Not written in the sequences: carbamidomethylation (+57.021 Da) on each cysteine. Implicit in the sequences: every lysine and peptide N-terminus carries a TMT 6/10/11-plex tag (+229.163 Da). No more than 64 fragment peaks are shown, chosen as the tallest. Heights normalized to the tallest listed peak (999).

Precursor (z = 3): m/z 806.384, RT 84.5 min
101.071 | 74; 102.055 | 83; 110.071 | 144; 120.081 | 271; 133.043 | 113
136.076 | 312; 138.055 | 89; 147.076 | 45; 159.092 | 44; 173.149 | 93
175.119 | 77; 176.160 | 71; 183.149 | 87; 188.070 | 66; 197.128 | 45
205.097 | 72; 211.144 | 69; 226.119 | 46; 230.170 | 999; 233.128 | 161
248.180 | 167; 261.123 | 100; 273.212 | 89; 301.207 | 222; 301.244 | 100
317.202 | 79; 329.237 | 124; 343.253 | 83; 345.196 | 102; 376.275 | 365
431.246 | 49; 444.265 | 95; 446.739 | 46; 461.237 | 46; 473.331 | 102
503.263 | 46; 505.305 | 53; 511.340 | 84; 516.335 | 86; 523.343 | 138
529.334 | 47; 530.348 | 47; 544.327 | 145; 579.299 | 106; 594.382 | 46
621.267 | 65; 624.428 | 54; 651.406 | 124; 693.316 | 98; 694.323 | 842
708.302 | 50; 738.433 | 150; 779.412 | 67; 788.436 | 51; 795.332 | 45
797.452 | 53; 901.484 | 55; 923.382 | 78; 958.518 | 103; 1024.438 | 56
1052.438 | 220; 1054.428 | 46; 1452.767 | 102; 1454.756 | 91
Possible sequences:
1. CACSSQEPYFGYSGAFK: near certain
Calculated mass: 2416.1233 Da; Explained intensity: 42%; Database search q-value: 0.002; Residues the ladder does not order: C1-A2, P8-F10, G11-Y12
Peak annotations: whole tag (230.170), y1 (376.275), imm(Y) (136.076), imm(F) (120.081), b7 (1052.438), y5 (738.433), y2 (523.343), y4 (651.406), imm(C(cam)) (133.043), y7 (958.518), imm(E) (102.055), b6 (923.382), imm(Q) (101.071), b3 (621.267), a7 (1024.438), b4 (708.302), b2 (461.237), y3 (594.382), b5 (795.332)

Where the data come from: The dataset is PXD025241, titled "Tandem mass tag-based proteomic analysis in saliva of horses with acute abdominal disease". Species of origin: Equus caballus. Sample conditions: material: saliva; mixed conditions: acute abdominal disease and healthy horses with pooled internal standard. The protease here was trypsin. The data come from Q Exactive Plus.